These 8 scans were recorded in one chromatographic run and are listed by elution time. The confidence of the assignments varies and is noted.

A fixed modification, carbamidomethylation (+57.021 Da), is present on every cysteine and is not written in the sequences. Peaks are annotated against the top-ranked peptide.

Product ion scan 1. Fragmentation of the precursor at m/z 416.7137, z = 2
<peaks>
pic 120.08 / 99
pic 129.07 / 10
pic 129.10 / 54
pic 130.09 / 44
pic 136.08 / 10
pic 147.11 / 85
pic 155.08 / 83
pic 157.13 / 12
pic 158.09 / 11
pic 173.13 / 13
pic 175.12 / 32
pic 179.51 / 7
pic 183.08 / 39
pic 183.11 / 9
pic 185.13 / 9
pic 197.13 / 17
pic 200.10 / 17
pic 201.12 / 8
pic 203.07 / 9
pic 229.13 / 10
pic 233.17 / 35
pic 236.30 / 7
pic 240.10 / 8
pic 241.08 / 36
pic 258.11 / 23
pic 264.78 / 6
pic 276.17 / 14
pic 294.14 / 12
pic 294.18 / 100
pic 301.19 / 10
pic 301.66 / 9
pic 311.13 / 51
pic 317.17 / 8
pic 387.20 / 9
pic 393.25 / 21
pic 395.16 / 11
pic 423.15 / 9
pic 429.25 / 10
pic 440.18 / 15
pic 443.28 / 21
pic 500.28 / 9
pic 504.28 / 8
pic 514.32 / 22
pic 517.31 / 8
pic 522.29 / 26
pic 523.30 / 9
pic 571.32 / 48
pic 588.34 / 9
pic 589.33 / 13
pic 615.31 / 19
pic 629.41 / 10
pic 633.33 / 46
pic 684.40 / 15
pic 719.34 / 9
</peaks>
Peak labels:
147.11,y1
294.18,y2
393.25,y3
522.29,y4
183.08,b2
311.13,b3
440.18,b4
129.10,y1-H2O
130.09,y1-NH3
276.17,y2-H2O
504.28,y4-H2O
633.33,y5-NH3
317.17,y5-NH3^2
423.15,b4-NH3
155.08,a2
200.10,int(AQ)
240.10,int(QE-H2O)
258.11,int(QE)
120.08,imm. F
Best hit: (pyro)-EAQEVFK [0.75]

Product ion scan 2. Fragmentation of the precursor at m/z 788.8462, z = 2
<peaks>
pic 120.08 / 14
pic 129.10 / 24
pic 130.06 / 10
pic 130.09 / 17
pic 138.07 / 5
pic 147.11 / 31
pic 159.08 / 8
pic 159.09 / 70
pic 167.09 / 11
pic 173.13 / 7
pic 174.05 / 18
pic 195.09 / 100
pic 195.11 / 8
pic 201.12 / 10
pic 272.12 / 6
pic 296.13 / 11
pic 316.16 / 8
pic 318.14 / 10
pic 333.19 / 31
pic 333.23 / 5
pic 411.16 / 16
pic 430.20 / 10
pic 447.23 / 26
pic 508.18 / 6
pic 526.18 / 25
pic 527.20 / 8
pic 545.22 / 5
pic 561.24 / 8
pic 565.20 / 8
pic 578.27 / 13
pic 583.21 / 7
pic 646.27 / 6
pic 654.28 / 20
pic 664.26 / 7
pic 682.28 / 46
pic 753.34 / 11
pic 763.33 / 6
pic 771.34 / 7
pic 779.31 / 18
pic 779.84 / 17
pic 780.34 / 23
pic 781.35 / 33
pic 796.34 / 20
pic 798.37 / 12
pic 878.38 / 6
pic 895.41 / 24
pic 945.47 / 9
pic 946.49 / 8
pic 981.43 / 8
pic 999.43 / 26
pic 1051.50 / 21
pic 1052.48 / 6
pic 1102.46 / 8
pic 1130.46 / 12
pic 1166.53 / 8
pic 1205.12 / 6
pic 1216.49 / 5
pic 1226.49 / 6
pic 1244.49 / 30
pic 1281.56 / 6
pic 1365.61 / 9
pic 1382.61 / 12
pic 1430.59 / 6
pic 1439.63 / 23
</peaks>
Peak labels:
147.11,y1
333.19,y2
447.23,y3
578.27,y4
796.34,y5
895.41,y6
1051.50,y8
1166.53,y9
1281.56,y10
1382.61,y11
1439.63,y12
195.09,b2
296.13,b3
411.16,b4
526.18,b5
583.21,b6
682.28,b7
781.35,b8
999.43,b9
1130.46,b10
1244.49,b11
1430.59,b12
129.10,y1-H2O
130.09,y1-NH3
316.16,y2-NH3
430.20,y3-NH3
561.24,y4-NH3
779.31,y5-NH3
878.38,y6-NH3
508.18,b5-H2O
565.20,b6-H2O
664.26,b7-H2O
763.33,b8-H2O
1226.49,b11-H2O
167.09,a2
654.28,a7
1102.46,a10
779.84,prec-H2O^2
780.34,prec-NH3^2
159.08,int(GT)
272.12,int(DGV)
318.14,int(VW(diox))
159.09,imm. W
Best hit: HGTDDGVVW(diox)MNWK [0.90]

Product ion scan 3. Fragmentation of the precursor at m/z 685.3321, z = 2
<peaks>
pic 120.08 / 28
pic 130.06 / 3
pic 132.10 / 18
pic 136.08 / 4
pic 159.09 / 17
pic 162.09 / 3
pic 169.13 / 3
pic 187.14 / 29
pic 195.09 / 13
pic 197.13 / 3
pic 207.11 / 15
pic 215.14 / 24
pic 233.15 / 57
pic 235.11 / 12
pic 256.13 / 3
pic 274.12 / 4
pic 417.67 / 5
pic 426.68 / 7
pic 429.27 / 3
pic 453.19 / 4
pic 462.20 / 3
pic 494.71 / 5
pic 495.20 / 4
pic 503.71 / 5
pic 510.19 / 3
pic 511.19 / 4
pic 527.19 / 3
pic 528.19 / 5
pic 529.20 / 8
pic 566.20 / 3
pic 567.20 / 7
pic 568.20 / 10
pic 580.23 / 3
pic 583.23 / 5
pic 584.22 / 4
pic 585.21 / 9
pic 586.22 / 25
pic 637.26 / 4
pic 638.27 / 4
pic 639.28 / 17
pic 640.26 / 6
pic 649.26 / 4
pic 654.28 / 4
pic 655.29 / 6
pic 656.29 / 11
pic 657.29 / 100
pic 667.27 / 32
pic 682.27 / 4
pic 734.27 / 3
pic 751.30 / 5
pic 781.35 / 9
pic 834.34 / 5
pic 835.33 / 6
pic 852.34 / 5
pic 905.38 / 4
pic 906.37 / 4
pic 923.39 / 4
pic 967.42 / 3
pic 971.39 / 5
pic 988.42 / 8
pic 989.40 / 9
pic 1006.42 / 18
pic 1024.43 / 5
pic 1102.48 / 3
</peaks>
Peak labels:
132.10,y1
233.15,y2
235.11,b2
580.23,b6
637.26,b7
751.30,b8
852.34,b9
923.39,b10
1024.43,b11
215.14,y2-H2O
429.27,y4-H2O
274.12,b3-H2O
734.27,b8-NH3
834.34,b9-H2O
835.33,b9-NH3
905.38,b10-H2O
906.37,b10-NH3
1006.42,b11-H2O
207.11,a2
120.08,imm. F
Best hit: FSGSNSGNTATLTI [0.99]

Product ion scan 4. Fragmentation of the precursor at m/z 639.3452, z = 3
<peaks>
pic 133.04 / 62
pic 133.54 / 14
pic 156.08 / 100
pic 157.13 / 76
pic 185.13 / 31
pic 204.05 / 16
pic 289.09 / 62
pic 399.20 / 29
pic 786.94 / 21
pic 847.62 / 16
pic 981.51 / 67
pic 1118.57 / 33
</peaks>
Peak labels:
156.08,y1
399.20,y4
981.51,y9
1118.57,y10
185.13,b2
157.13,a2
289.09,int(ACG)
133.04,imm. C(cam)
Best hit: LACGAVLIHPSWVLTAAH [0.90]

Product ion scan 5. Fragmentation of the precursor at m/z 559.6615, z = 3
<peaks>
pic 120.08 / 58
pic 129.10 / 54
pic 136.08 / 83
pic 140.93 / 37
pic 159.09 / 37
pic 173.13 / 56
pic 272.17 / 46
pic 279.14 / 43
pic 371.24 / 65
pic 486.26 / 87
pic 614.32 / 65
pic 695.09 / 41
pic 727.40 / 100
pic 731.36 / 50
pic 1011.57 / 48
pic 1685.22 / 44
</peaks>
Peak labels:
272.17,y2
371.24,y3
486.26,y4
614.32,y5
727.40,y6
Best hit: LGVPLSVGVQLQDVPR [0.90]

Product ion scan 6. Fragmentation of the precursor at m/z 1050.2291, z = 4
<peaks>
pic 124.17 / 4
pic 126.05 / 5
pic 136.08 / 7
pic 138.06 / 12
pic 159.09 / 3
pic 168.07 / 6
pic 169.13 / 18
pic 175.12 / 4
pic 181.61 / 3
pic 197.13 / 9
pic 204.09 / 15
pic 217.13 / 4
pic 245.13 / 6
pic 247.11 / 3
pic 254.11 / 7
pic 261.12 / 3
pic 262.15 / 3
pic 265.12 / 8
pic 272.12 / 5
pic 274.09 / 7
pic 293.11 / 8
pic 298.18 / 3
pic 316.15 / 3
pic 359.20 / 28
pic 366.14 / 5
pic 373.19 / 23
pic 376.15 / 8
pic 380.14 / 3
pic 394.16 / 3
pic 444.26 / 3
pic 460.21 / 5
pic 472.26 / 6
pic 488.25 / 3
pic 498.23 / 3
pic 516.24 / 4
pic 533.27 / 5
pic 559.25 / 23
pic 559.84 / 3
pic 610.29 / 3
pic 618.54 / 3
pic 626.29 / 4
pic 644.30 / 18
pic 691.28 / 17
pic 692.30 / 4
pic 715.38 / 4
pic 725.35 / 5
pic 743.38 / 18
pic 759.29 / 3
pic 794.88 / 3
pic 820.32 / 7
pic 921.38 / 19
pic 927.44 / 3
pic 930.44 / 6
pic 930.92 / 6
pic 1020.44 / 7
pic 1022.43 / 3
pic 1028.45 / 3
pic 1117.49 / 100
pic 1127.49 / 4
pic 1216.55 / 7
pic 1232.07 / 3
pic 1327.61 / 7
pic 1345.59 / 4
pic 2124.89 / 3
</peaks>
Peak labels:
175.12,y1
262.15,y2
359.20,y3
691.28,y6
820.32,y7
921.38,y8
1020.44,y9
1117.49,y10
559.25,y10^2
1216.55,y11
794.88,y14^2
930.44,y17^2
293.11,b2
394.16,b3
1028.45,b18^2
245.13,y2-NH3
1327.61,y12-NH3
376.15,b3-H2O
2124.89,b19-H2O
265.12,a2
169.13,int(PV-CO)
197.13,int(PV)
254.11,int(PSS-H2O)
261.12,int(PY)
272.12,int(PSS)
298.18,int(PVT)
316.15,int(DVT)
373.19,int(PFQ)
380.14,int(TYD)
472.26,int(PFQV)
516.24,int(PSSPF)
644.30,int(PSSPFQ)
136.08,imm. Y
Best hit: EYTPYEEGLHSVDVTYDGSPVPSSPFQVPVTEGCDPSR [0.90]

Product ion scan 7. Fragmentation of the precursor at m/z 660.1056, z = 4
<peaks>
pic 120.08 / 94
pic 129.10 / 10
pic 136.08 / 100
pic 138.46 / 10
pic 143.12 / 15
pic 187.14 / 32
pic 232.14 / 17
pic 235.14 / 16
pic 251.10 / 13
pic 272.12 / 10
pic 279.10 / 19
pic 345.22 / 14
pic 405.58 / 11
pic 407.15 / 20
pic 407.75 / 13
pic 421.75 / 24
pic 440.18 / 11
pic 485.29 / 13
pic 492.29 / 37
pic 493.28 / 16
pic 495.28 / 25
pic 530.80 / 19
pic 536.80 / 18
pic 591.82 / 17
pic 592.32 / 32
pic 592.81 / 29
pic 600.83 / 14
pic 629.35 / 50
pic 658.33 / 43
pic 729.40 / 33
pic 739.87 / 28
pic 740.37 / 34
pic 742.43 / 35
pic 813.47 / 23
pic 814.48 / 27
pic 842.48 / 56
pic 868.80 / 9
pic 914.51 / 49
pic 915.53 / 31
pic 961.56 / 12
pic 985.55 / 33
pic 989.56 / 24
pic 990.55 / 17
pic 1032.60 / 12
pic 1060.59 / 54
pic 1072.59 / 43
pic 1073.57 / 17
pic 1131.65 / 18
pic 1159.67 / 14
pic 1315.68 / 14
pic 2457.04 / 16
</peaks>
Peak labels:
232.14,y2
345.22,y3
492.29,y4
629.35,y5
742.43,y6
813.47,y7
914.51,y8
985.55,y9
493.28,y9^2
1072.59,y10
536.80,y10^2
600.83,y11^2
1315.68,y12
658.33,y12^2
739.87,y13^2
485.29,b4
729.40,b6
842.48,b7
421.75,b7^2
989.56,b8
495.28,b8^2
1060.59,b9
530.80,b9^2
1159.67,b10
1073.57,b19^2
591.82,y11-H2O^2
592.32,y11-NH3^2
187.14,a2
961.56,a8
1032.60,a9
251.10,int(YD-CO)
279.10,int(YD)
407.15,int(YDQ)
120.08,imm. F
136.08,imm. Y
Best hit: TLNRPFLFAVYDQSATALHFLGR [0.99]

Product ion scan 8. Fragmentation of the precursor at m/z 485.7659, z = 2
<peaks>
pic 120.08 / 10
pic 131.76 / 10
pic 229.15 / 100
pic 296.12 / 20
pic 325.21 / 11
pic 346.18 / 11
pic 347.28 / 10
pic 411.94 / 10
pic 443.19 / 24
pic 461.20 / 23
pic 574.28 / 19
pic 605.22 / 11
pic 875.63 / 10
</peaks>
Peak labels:
229.15,y2
461.20,b4
574.28,b5
296.12,b3-H2O
443.19,b4-H2O
346.18,int(PTF)
120.08,imm. F
Best hit: DPTFIPAPI [0.85]

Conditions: Material from Homo sapiens was analysed. Experimental condition: material: L-PRF conditioned medium; extract: conditioned medium, 3 kDa ultrafiltration. Digestion was done with trypsin. MS instrument: LTQ Orbitrap Elite | fragmentation: HCD.